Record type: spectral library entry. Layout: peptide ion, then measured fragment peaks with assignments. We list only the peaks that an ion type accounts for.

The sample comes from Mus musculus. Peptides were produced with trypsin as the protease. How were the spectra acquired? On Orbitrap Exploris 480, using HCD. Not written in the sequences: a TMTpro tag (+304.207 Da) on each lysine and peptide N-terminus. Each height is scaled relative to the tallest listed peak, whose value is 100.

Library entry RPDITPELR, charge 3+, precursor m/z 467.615
m/z: 940.516 | I: 50 "y8"
m/z: 843.462 | I: 8 "y7"
m/z: 728.435 | I: 45 "y6"
m/z: 656.373 | I: 29 "b3-NH3"
m/z: 615.350 | I: 18 "y5"
m/z: 557.319 | I: 32 "b7²⁺"
m/z: 514.302 | I: 38 "y4"
m/z: 497.275 | I: 17 "y4-NH3"
m/z: 444.271 | I: 18 "b5²⁺"
m/z: 337.204 | I: 54 "b3²⁺"
m/z: 288.205 | I: 100 "y2"
m/z: 271.178 | I: 15 "y2-NH3"
m/z: 231.163 | I: 10 "b1²⁺"
m/z: 227.104 | I: 13 "internal PE"
m/z: 213.088 | I: 13 "internal PD"
m/z: 199.109 | I: 9 "internal TP"
m/z: 175.120 | I: 72 "y1"
m/z: 158.093 | I: 18 "y1-NH3"
How sure: 99%

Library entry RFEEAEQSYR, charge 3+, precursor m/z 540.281
m/z: 1158.515 | I: 58 "y9"
m/z: 1011.447 | I: 28 "y8"
m/z: 882.401 | I: 36 "y7"
m/z: 849.449 | I: 15 "b4-NH3"
m/z: 753.358 | I: 55 "y6"
m/z: 720.406 | I: 14 "b3-NH3"
m/z: 682.321 | I: 24 "y5"
m/z: 641.330 | I: 15 "b8²⁺"
m/z: 597.812 | I: 31 "b7²⁺"
m/z: 591.362 | I: 18 "b2-NH3"
m/z: 553.278 | I: 52 "y4"
m/z: 536.251 | I: 14 "y4-NH3"
m/z: 533.783 | I: 21 "b6²⁺"
m/z: 425.218 | I: 25 "y3"
m/z: 321.158 | I: 19 "y2-NH3"
m/z: 175.120 | I: 100 "y1"
m/z: 158.094 | I: 41 "y1-NH3"
m/z: 136.077 | I: 82 "Imm-Y"
m/z: 120.082 | I: 40 "Imm-F"
How sure: 99%

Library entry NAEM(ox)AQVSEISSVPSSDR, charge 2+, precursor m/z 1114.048
m/z: 1462.729 | I: 15 "b11-H2O"
m/z: 1461.722 | I: 9 "y14"
m/z: 1262.630 | I: 9 "y12"
m/z: 1163.560 | I: 23 "y11"
m/z: 1082.050 | I: 100 "precursor-CH4SO²⁺"
m/z: 947.485 | I: 12 "y9"
m/z: 901.477 | I: 11 "b6-CH4SO"
m/z: 834.398 | I: 16 "y8"
m/z: 619.340 | I: 23 "b3"
m/z: 591.346 | I: 14 "a3"
m/z: 561.264 | I: 53 "y5"
m/z: 544.239 | I: 13 "y5-NH3"
m/z: 490.296 | I: 24 "b2"
m/z: 419.259 | I: 11 "b1"
m/z: 391.265 | I: 8 "a1"
m/z: 175.120 | I: 45 "y1"
How sure: 99%